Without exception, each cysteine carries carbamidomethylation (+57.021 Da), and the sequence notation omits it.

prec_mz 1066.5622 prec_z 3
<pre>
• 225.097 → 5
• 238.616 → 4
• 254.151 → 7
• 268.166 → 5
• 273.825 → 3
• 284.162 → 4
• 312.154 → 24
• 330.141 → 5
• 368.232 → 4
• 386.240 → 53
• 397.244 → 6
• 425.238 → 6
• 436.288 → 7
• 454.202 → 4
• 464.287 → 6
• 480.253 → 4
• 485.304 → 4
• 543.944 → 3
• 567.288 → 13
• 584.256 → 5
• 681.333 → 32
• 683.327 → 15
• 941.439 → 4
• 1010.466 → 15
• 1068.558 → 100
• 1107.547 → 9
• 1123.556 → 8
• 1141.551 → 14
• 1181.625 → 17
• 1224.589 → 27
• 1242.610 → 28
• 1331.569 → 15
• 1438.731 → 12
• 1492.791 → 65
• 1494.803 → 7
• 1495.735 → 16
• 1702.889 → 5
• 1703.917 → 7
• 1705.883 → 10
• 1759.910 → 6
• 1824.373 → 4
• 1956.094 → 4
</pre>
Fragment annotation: 386.240 is y4 | 485.304 is y5 +V | 1068.558 is y10 | 1181.625 is y11 +L | 1492.791 is y14 +PDV | 1956.094 is y19 | 225.097 is b2 +SH | 454.202 is b4 +TQ | 567.288 is b5 +I | 681.333 is b6 +N | 941.439 is b8 +PY | 1141.551 is b10 +SI | 1242.610 is b11 +T | 1438.731 is b13 +PV | 1495.735 is b14 +G | 1705.883 is b16 +PL | 1010.466 is b9-H2O | 1123.556 is b10-H2O | 1224.589 is b11-H2O | 254.151 is internal PVG | 268.166 is internal GPL | 312.154 is internal PDV | 425.238 is internal LPDV | 464.287 is internal PVGPL | 480.253 is internal HTQI | 584.256 is internal PLDEE | 683.327 is internal PLDEEV
Assignment: SHTQINPYSITPVGPLPDVLPLDEEVPAAK
Reliability: 90%
Next best: none found
PTMs: none; Elemental formula: C145H229N35O46; Intensity explained: 85%; Backbone bonds with an ion: 14 of 29; Precursor neutral mass: 3196.665 Da; Stretches of unproven order: S1-H2, T3-Q4, P7-Y8, S9-I10, P12-V13, P15-L16, P17-V19, P21-E25, P27-K30

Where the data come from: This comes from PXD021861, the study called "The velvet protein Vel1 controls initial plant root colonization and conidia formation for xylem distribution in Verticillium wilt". The sample was taken from Verticillium dahliae JR2. Sample details: strain: JR2; material: mycelium; medium: potato dextrose medium; time: 72 h growth; extract: GFP-Trap affinity pull-down. The protease here was trypsin. The mass spectrometer used for acquisition was Q Exactive HF. Where isotope peaks gave a fragment's charge, it was converted to its singly charged m/z.